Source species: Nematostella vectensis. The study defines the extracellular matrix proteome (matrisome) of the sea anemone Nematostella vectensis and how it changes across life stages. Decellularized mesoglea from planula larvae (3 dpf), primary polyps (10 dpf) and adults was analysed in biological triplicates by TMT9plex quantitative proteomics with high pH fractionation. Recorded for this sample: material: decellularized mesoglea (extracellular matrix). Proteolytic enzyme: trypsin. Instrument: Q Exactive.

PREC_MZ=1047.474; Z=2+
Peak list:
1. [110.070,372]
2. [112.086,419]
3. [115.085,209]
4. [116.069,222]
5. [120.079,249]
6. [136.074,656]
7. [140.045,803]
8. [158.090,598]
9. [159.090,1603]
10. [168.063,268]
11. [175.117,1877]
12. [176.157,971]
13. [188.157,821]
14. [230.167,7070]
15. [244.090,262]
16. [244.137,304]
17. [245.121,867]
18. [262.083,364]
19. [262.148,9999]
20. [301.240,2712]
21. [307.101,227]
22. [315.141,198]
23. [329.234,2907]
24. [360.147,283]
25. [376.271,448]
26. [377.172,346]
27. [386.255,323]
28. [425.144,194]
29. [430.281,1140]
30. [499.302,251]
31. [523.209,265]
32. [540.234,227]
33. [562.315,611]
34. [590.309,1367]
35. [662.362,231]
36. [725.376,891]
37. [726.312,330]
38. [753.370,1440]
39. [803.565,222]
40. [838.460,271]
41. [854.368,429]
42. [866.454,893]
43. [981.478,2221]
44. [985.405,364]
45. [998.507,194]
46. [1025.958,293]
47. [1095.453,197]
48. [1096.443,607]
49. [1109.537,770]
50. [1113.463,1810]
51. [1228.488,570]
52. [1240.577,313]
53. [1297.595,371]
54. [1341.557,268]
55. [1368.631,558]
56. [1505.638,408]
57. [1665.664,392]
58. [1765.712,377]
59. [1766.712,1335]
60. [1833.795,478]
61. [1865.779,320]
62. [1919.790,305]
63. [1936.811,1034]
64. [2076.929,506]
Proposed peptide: (+229.16)-VTC(+57.02)YIDQMGAWYDSR
Certainty: firm
Modified residues: a TMT 6/10/11-plex tag on the N-terminus and carbamidomethylation on C3; Chemical formula: C89[13C]4H137N22[15N]O28S2; Intensity explained: 81%; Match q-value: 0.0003; Organism: Nematostella vectensis; Precursor neutral mass: 2092.933 Da; Order not shown by the fragments: none
Interpreted peaks:
112.086	imm R-17
136.074	imm Y
158.090	y1-17
159.090	imm W
175.117	y1
230.167	cleaved tag
244.090	int. DQ
244.137	y2-18
245.121	y2-17
262.083	int. TC(+57.02)
262.148	y2
301.240	a1
315.141	int. GAW
329.234	b1
360.147	y3-17
377.172	y3
425.144	int. TC(+57.02)Y
430.281	b2
523.209	y4-17
540.234	y4
562.315	a3
590.309	b3
725.376	a4
726.312	y5
753.370	b4
838.460	a5
854.368	y7
866.454	b5
981.478	b6
985.405	y8
1095.453	y9-18
1096.443	y9-17
1109.537	b7
1113.463	y9
1228.488	y10
1240.577	b8
1297.595	b9
1368.631	b10
1765.712	y14